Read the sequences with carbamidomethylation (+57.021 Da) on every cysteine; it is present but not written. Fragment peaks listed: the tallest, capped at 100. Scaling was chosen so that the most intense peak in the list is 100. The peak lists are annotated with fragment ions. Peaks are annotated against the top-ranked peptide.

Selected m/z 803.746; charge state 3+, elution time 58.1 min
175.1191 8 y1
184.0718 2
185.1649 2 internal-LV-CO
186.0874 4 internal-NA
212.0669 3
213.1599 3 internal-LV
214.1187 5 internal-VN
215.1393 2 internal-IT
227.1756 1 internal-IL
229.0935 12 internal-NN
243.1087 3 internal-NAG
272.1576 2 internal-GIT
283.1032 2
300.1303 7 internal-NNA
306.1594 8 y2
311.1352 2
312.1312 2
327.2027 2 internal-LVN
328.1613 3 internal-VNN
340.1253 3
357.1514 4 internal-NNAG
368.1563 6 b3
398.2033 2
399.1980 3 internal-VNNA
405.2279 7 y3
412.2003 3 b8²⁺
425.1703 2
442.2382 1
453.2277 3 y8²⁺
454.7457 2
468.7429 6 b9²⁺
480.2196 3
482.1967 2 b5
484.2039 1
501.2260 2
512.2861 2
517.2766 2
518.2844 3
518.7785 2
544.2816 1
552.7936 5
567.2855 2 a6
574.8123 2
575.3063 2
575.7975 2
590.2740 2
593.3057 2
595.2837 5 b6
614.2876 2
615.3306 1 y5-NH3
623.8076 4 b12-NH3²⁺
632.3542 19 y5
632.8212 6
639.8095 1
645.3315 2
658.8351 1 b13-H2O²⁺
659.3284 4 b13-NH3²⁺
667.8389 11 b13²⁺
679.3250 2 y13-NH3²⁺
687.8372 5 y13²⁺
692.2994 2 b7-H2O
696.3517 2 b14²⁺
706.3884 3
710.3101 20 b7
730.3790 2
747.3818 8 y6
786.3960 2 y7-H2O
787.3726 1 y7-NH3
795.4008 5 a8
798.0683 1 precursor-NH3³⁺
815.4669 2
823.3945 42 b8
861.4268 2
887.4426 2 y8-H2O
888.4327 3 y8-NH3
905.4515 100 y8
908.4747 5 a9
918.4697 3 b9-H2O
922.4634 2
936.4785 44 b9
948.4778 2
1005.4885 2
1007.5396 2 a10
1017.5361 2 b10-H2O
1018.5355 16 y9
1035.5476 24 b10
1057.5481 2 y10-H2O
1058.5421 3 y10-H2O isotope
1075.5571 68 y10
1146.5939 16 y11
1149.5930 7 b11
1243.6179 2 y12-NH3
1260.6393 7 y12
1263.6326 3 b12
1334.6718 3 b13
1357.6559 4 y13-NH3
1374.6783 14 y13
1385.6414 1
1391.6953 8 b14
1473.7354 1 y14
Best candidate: TEHGGLDILVNNAGITGDNLVMR - 0.99
Modified residues: none | Chemical formula: C101H169N31O35S | Calculated monoisotopic mass: 2408.2118 Da | Intensity explained: 88% | Cleavages seen: 17 of 22 | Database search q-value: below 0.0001 | Source protein: 3-oxoacyl-[acyl-carrier-protein] reductase (fabG, A0A6L9JFR1) | Protein's organism: Photorhabdus laumondii

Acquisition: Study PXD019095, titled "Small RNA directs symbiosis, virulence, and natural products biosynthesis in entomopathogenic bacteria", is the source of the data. Sample: Photorhabdus laumondii. For digestion, trypsin was used. Recorded on Q Exactive.